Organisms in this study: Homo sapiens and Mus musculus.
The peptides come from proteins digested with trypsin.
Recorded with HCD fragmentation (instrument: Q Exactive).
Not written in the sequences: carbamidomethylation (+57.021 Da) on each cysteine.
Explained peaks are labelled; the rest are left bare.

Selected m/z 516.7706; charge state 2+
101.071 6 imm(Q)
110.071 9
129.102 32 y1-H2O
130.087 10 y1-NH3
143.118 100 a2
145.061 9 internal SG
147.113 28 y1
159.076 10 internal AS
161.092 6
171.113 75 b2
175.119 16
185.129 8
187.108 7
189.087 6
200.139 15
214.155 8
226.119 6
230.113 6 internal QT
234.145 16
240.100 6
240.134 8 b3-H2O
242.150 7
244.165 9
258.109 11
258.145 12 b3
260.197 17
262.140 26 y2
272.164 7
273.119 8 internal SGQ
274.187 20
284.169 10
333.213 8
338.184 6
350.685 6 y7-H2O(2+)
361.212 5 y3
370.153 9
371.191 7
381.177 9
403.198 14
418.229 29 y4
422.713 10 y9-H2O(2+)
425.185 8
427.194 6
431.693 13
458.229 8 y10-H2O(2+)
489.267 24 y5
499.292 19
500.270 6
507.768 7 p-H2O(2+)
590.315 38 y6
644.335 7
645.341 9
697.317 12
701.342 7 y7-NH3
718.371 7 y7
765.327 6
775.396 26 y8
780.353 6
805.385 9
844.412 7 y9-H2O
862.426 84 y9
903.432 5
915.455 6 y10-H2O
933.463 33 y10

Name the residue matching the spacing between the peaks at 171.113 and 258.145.
A gap of 87.032 fits serine (S), residue mass 87.032.

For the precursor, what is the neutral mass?
First m/z − 1.00728, then × 2: 1031.527 Da.

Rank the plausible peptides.
VASGQTAGVDK (prob. 0.99)

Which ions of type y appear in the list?
y1, y2, y3, y4, y5, y6, y7, y8, y9 and y10.

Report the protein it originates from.
Echinoderm microtubule-associated protein-like 3 (EML3, Q32P44, Homo sapiens), residues 320 to 330 (not unique: other genes encoding it, 1).

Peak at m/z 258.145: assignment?
The ion b3 gives the peak at m/z 258.145; it corresponds to the first 3 residues (VAS), charge 1+.